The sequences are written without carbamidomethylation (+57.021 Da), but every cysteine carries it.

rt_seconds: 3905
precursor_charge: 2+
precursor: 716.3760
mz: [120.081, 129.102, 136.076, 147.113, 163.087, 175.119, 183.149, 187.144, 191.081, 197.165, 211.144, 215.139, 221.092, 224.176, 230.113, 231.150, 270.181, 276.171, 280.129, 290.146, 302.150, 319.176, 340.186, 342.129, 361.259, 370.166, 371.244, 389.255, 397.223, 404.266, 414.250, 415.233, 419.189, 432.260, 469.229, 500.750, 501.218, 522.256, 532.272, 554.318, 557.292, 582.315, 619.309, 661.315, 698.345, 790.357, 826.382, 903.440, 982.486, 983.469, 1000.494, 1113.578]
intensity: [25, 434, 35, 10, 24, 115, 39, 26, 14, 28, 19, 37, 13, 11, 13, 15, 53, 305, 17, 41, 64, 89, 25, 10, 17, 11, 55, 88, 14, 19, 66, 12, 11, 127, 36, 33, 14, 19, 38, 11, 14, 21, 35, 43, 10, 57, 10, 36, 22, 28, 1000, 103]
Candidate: [Carbamyl]-FKIPIEELEDR (0.99)
Precursor mass error: -2.2 ppm
Cleavages seen: 10 of 10
Source protein: T-cell surface glycoprotein CD3 delta chain (CD3D, P04234)
Position in protein: 22-32
Organism: Homo sapiens
Residues the ladder does not order: none
Peak labels: 120.081 -> immonium F, 163.087 -> a1, 175.119 -> y1, 183.149 -> int. IP-CO, 191.081 -> b1, 211.144 -> int. IP, 290.146 -> y2, 302.150 -> b2-NH3, 319.176 -> b2, 340.186 -> int. PIE, 404.266 -> a3, 414.250 -> b3-H2O, 415.233 -> b3-NH3, 419.189 -> y3, 432.260 -> b3, 469.229 -> int. PIEE, 500.750 -> y8++, 501.218 -> int. EELE, 532.272 -> y4, 557.292 -> y9++, 582.315 -> int. PIEEL, 661.315 -> y5, 790.357 -> y6, 903.440 -> y7, 982.486 -> y8-H2O, 983.469 -> y8-NH3, 1000.494 -> y8, 1113.578 -> y9

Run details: The biological source of the sample is Homo sapiens. The sample: clinical group: histologically normal; time: adult; material: CD4+ T cells; extract: basic reversed-phase peptide fractionation; method: basic reversed-phase fractionation, LTQ Orbitrap Elite; fraction: 10. Acquired with HCD fragmentation.